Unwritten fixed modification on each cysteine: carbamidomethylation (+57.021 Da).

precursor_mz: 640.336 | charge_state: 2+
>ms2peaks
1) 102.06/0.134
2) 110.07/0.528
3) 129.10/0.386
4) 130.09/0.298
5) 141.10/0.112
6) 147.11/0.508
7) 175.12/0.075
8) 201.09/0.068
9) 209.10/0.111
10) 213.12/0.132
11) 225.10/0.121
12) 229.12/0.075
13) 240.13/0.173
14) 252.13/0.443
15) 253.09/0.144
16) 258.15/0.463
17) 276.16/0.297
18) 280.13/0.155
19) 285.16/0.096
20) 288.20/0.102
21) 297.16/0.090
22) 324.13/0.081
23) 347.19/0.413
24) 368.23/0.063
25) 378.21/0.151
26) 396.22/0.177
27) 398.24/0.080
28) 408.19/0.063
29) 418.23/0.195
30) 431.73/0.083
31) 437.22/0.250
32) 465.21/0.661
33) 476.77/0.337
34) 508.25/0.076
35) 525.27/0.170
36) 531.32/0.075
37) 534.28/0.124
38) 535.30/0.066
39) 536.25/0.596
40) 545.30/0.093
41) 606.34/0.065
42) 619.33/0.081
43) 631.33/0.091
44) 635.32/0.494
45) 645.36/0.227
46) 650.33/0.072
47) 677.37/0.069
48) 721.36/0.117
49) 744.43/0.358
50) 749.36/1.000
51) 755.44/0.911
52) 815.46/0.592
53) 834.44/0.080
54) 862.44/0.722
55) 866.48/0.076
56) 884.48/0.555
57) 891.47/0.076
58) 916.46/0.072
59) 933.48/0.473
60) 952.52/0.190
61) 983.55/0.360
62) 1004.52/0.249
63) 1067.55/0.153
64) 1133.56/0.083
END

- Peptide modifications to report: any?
  Reportable modification: yes; acetylation on the N-terminus.

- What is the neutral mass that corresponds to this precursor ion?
  It comes to 1278.657 Da, via (m/z − 1.00728) × 2.

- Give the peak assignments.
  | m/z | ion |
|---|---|
| 147.11 | y1 |
| 276.16 | y2 |
| 347.19 | y3 |
| 418.23 | y4 |
| 531.32 | y5 |
| 645.36 | y6 |
| 744.43 | y7 |
| 815.46 | y8 |
| 952.52 | y9 |
| 476.77 | y9 2+ |
| 1067.55 | y10 |
| 534.28 | y10 2+ |
| 213.12 | b2 |
| 465.21 | b4 |
| 536.25 | b5 |
| 635.32 | b6 |
| 749.36 | b7 |
| 862.44 | b8 |
| 431.73 | b8 2+ |
| 933.48 | b9 |
| 1004.52 | b10 |
| 1133.56 | b11 |
| 129.10 | y1-H2O |
| 130.09 | y1-NH3 |
| 258.15 | y2-H2O |
| 525.27 | y10-H2O 2+ |
| 916.46 | b9-NH3 |
| 437.22 | a4 |
| 508.25 | a5 |
| 721.36 | a7 |
| 834.44 | a8 |
| 631.33 | prec-H2O 2+ |
| 201.09 | int AE |
| 209.10 | int HA |
| 225.10 | int DH-CO |
| 229.12 | int ID |
| 253.09 | int DH |
| 285.16 | int AVN |
| 324.13 | int DHA |
| 398.24 | int AVNL |
| 102.06 | immonium E |
| 110.07 | immonium H |

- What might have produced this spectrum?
  1) (+42.01)-GIDHAVNLAAEK (99%)

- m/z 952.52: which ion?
  The identity of the m/z 952.52 peak is y9: the last 9 residues (HAVNLAAEK), charge 1+.